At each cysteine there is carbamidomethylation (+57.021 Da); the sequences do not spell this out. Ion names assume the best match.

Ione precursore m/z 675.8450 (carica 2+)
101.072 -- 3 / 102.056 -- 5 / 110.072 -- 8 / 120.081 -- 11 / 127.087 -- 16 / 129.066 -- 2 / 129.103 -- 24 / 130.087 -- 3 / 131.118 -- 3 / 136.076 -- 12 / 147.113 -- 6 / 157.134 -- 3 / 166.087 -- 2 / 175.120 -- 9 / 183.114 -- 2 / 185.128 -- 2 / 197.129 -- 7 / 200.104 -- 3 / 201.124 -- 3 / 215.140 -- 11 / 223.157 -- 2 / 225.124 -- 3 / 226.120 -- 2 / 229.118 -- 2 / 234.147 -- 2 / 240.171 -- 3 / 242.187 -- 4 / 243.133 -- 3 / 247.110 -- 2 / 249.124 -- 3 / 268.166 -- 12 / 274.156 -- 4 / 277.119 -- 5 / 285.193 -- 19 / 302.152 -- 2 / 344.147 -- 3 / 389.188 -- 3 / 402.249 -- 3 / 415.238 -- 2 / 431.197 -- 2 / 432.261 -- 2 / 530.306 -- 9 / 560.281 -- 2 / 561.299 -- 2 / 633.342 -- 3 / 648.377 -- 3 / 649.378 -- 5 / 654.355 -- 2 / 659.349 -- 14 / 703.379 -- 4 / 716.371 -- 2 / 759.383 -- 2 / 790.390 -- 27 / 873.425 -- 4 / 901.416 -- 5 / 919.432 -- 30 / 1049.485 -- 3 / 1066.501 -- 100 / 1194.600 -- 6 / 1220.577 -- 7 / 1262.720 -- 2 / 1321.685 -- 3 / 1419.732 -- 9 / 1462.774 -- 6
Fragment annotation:
175.12	y1 +R
402.25	y3 +NL
530.31	y4 +Q
659.35	y5 +E
790.39	y6 +M
919.43	y7 +E
1066.50	y8 +F
285.19	b2 +IK[Carbamyl]
432.26	b3 +F
561.30	b4 +E
901.42	y7-H2O
1049.49	y8-NH3
1220.58	y9-NH3
268.17	b2-NH3
415.24	b3-NH3
249.12	FE-CO internal
277.12	FE internal
101.07	immonium Q
102.06	immonium E
120.08	immonium F
Shortlist:
1. IK[Carbamyl]FEMEQNLR (very likely)
Modifications: carbamylation on K2 | Elemental formula: C58H95N17O18S | Explained intensity: 57% | Protein: Keratin, type I cytoskeletal 9 (KRT9, P35527) | Protein positions: 241-250 | Protein's organism: Homo sapiens | Precursor neutral mass: 1349.675 Da | Order not fixed by the main ion series: I1-K2, N8-L9

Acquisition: The biological material was derived from Enterobacter cloacae. Sample conditions: strain: ATCC 23355; material: cell lysate; extract: streptavidin enrichment of click-labelled proteins. Protease for the digest: trypsin. The instrument in this experiment was Q Exactive Plus. Multiply charged fragments may be listed at their singly charged m/z, since the data were charge-deconvoluted.